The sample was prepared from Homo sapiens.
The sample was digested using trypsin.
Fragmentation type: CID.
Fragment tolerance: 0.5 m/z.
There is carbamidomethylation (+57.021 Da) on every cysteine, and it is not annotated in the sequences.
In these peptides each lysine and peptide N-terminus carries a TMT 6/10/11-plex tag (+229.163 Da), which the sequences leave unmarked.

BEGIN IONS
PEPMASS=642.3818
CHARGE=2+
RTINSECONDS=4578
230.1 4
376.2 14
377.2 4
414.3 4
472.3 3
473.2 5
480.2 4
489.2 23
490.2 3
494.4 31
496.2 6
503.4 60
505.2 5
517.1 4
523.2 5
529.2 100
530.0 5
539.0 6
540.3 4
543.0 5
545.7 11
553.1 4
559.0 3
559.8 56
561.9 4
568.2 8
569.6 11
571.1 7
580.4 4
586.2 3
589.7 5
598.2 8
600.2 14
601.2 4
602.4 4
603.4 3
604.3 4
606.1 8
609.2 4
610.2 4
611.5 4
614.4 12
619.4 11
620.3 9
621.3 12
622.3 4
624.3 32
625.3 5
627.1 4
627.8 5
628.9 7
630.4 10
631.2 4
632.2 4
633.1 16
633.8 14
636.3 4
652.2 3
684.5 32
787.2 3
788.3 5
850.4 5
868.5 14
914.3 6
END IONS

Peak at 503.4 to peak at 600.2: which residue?
A residue mass of 97.1, that of proline (P), matches the observed gap of 96.8.

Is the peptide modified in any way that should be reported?
Negative.

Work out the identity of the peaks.
y4 503.4
y5 600.2
b2 472.3
b4 684.5
b6 868.5
b8++ 559.8
b6-H2O 850.4
precursor-H2O++ 633.1
y5 isotope 601.2

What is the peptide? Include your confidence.
#1 IEVLPSHLF [fairly confident]

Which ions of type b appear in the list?
b2, b4, b6 and b8.

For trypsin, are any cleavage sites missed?
None were missed.